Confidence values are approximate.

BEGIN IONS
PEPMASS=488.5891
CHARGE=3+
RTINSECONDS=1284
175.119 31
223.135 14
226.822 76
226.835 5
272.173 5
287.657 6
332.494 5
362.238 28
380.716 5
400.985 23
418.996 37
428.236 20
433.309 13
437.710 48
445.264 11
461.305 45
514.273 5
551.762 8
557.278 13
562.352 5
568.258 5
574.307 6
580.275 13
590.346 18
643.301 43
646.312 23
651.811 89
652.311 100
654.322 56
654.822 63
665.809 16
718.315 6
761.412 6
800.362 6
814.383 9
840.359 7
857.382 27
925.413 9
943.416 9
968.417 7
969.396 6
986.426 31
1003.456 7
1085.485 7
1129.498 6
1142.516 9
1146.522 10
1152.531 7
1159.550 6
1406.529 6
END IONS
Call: (tmtpro)-GVEGNEENRR (firm, 99%)
PTMs: a TMTpro tag on the N-terminus
Molecular formula: C52[13C]7H99N19[15N]2O22
Calculated mass: 1462.7449 Da
Cleavages seen: 7 of 9
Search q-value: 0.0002
Residues the ladder does not order: G4-N5, N8-R9
Peak assignments: 175.119 y1 | 223.135 y3^2+ | 287.657 y4^2+ | 362.238 b1 | 428.236 y3-NH3 | 433.309 a2 | 437.710 y7^2+ | 445.264 y3 | 461.305 b2 | 551.762 y9^2+ | 557.278 y4-NH3 | 562.352 a3 | 574.307 y4 | 590.346 b3 | 761.412 b5 | 800.362 y6-NH3 | 857.382 y7-NH3 | 986.426 y8-NH3 | 1003.456 y8

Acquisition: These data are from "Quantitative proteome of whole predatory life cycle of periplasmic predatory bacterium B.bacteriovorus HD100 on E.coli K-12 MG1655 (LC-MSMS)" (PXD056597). The sample derives from Bdellovibrio bacteriovorus HD100. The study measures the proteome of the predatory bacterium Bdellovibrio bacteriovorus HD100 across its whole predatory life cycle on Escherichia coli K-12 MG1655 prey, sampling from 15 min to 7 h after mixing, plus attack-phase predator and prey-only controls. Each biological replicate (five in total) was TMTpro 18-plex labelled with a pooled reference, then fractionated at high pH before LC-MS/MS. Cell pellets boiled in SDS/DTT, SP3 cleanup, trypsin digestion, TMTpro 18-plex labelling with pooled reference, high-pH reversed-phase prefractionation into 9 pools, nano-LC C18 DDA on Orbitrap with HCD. Recorded for this sample: strain: HD100 and K-12 MG1655; material: cell pellet; genotype: wild type; medium: Ca/HEPES buffer. Protease: trypsin. The peptides were measured on Orbitrap Fusion Lumos.